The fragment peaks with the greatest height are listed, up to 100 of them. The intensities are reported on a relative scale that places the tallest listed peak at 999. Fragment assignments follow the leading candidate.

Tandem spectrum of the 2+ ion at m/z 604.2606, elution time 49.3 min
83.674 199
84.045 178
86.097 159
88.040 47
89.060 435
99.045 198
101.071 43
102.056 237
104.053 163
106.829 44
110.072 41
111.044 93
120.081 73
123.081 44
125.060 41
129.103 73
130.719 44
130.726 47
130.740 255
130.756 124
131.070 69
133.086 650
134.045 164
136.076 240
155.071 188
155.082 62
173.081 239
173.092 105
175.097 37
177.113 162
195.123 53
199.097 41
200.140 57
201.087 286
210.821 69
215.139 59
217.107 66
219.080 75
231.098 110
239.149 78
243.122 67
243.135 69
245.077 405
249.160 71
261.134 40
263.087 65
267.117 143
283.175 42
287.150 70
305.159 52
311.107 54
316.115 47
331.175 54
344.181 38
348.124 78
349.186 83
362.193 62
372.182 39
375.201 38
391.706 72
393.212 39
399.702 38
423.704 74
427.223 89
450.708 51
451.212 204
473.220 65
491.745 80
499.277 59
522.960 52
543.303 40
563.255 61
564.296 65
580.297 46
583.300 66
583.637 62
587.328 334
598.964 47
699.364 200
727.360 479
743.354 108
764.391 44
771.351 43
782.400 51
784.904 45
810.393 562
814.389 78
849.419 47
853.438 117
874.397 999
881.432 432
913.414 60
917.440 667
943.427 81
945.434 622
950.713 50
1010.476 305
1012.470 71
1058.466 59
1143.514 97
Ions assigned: 84.05 is Imm-E-H2O; 86.10 is Imm-L/I; 88.04 is Imm-D; 102.06 is Imm-E; 104.05 is Imm-M; 134.05 is y1; 136.08 is Imm-Y; 245.08 is y2-H2O; 263.09 is y2; 267.12 is a2; 316.12 is y3-H2O; 348.12 is M(ox)AE internal; 451.21 is b3; 473.22 is b7(2+); 564.30 is b4; 580.30 is RLYM(ox) internal; 699.36 is a5; 727.36 is b5; 810.39 is b6-CH4SO; 874.40 is b6; 881.43 is b7-CH4SO; 913.41 is y7; 917.44 is a7; 945.43 is b7; 1010.48 is b8-CH4SO; 1012.47 is y8-CH4SO; 1058.47 is y8-H2O
Match: MYRLYM(ox)AED
Match confidence: high
Lower-ranked matches: none
Calculated mass: 1206.5049 Da
Mass error: +1.4 ppm
Matched intensity: 50%
Neutral mass: 1206.507 Da

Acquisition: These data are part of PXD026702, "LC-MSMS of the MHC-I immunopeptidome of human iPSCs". Species: Homo sapiens. Data were acquired on peptides that had not been treated with a protease. Data were collected on Q Exactive HF.